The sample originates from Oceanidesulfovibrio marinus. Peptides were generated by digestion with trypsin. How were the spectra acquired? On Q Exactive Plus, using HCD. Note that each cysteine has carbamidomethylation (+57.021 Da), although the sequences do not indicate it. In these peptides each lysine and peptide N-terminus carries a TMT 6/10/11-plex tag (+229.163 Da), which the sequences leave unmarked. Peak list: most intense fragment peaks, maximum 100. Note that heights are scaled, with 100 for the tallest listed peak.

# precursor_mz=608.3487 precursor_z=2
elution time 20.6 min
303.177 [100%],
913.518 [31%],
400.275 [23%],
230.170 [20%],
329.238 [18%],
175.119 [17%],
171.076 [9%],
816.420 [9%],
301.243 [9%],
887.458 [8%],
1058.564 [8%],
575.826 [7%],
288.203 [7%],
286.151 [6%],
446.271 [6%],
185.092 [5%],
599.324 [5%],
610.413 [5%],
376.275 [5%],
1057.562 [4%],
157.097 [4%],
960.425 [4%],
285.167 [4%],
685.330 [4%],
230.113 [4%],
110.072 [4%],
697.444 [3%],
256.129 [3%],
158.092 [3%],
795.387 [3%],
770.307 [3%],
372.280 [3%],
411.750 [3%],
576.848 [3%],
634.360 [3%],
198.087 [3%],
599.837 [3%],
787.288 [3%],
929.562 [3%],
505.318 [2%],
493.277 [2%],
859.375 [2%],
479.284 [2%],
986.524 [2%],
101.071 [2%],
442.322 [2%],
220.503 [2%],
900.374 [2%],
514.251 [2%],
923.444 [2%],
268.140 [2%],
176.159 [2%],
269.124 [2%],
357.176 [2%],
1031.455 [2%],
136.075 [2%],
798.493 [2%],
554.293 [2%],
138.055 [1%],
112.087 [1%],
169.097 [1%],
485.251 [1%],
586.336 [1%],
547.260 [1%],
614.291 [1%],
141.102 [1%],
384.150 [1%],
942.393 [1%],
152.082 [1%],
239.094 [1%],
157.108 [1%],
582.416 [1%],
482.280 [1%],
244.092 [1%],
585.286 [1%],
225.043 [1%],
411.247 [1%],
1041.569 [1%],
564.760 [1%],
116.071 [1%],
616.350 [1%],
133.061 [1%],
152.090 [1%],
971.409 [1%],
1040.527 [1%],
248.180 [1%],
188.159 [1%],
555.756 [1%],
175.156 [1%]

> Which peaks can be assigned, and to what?
101.071 is Imm-Q; 112.087 is Imm-R-NH3; 141.102 is int. AP-CO; 157.108 is y(1)-H2O; 158.092 is y(1)-NH3; 169.097 is int. AP; 175.119 is y(1); 230.170 is intact tag; 244.092 is int. DQ; 285.167 is y(2)-H2O; 286.151 is y(2)-NH3; 301.243 is a(1); 303.177 is y(2); 329.238 is b(1); 372.280 is a(2); 400.275 is b(2); 514.251 is int. PLSTD; 582.416 is a(4); 599.837 is prec-NH3++; 610.413 is b(4); 697.444 is b(5); 798.493 is b(6); 816.420 is y(7); 887.458 is y(8); 913.518 is b(7); 1041.569 is b(8)

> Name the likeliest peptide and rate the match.
VAPLSTDQR, probability 99%

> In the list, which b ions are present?
b1, b2, b4, b5, b6, b7 and b8.

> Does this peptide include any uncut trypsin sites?
No site was missed.